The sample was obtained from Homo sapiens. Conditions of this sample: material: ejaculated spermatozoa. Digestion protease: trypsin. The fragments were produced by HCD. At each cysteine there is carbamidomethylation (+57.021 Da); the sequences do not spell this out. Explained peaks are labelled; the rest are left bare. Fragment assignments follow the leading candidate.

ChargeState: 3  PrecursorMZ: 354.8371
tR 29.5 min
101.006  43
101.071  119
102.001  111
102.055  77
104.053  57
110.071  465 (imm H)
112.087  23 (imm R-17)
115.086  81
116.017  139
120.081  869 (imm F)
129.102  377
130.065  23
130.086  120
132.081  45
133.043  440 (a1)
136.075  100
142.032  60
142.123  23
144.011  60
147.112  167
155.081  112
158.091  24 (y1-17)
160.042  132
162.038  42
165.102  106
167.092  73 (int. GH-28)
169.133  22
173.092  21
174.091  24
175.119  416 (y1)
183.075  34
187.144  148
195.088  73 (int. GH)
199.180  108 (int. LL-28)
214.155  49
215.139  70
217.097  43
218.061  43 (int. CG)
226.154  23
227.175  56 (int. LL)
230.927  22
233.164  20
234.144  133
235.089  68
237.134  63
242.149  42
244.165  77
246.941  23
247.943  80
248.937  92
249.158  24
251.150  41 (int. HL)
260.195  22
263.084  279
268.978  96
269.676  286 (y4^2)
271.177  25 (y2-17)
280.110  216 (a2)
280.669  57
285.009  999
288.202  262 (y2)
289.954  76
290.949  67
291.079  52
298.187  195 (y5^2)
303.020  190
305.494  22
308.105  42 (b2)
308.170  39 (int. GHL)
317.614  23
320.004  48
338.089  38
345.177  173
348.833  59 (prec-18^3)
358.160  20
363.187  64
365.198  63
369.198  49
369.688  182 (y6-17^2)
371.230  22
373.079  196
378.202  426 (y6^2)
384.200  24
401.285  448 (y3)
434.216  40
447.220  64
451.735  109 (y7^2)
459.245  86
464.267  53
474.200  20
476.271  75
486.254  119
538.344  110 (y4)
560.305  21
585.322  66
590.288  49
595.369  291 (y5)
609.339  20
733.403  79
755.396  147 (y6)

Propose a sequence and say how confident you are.
CFCGHLLR (prob. 99%)

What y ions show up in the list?
y1, y2, y3, y4, y5, y6 and y7.

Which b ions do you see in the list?
b2.